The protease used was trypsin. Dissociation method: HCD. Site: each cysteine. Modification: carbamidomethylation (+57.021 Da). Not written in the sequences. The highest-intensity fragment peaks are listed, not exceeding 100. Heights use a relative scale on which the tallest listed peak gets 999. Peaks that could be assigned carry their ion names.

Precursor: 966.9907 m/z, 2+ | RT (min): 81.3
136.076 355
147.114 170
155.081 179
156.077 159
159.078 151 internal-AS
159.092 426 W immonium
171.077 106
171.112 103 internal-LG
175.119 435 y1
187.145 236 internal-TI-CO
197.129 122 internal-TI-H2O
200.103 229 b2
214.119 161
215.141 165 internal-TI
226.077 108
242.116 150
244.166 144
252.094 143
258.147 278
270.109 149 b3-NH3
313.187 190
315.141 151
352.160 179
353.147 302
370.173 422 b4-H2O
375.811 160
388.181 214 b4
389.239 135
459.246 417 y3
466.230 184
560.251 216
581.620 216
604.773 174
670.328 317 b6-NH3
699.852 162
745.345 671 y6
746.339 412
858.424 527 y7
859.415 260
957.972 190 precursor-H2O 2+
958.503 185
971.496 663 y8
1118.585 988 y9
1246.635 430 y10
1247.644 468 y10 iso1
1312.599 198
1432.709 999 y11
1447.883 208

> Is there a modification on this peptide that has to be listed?
Modifications to report: none.

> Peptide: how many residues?
Length: 16 residues.

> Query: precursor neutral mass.
Multiplying (m/z − 1.00728) by 2 gives a neutral mass of 1931.967 Da.

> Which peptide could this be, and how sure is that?
QASTIWQFLLGNDFHR, almost certain

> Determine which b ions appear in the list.
b2 and b4.

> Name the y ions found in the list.
y1, y3, y6, y7, y8, y9, y10 and y11.